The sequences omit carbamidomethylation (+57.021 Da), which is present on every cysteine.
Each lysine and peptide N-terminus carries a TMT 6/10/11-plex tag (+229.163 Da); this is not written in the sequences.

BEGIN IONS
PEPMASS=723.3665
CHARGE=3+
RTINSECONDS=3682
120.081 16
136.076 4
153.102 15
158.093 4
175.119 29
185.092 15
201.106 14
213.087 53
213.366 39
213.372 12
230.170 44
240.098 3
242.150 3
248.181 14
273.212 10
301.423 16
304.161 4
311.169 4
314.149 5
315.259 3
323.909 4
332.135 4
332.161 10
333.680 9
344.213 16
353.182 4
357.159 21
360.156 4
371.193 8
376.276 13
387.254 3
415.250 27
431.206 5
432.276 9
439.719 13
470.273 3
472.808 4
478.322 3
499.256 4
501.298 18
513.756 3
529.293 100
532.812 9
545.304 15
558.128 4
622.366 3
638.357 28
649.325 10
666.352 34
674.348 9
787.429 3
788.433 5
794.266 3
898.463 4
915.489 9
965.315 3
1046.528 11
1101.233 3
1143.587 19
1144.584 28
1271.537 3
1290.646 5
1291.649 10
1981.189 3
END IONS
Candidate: NANHPDFPMQIEQLER
Reliability: near certain
Monoisotopic mass: 2167.0683 Da
Precursor mass error: +4.3 ppm
Intensity explained: 67%
Bond coverage: 13 of 15
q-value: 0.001
From protein: Cytoplasmic dynein 1 heavy chain 1 (Dync1h1, Q9JHU4)
Position in protein: 2471-2486
Taxon: Mus musculus
Measured neutral mass: 2167.078 Da
Cleavage: one end was not made by the enzyme
Order taken from the database: P5-D6, Q13-L14
Fragment assignments: {"120.08": "immonium F", "158.09": "y1-NH3", "175.12": "y1", "185.09": "int PD-CO", "213.09": "int PD", "230.17": "intact tag", "242.15": "int QI", "304.16": "y2", "333.68": "b4++", "344.21": "b1", "353.18": "int QIE-H2O", "357.16": "int PMQ", "360.16": "int PDF", "371.19": "int QIE", "387.25": "a2", "415.25": "b2", "431.21": "b6-NH3++", "439.72": "b6++", "501.30": "a3", "529.29": "b3", "545.30": "y4", "638.36": "a4", "649.33": "b4-NH3", "666.35": "b4", "674.35": "y5", "787.43": "y6", "898.46": "y7-NH3", "915.49": "y7", "1046.53": "y8", "1143.59": "y9", "1290.65": "y10"}

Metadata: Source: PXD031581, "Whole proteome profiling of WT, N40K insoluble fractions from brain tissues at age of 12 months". The sample derives from Mus musculus. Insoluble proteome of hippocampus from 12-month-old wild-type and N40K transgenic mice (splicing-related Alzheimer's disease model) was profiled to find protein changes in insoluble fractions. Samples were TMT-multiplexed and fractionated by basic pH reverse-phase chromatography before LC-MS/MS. Recorded for this sample: run type: fraction series; material: hippocampus; time: 12 months of age; extract: RIPA-insoluble fraction (8 M urea, 2% SDS); tmt mix: wild type and N40K transgenic; fraction: 32. Digestion: trypsin. The spectra come from Q Exactive HF, and fragmentation was by HCD.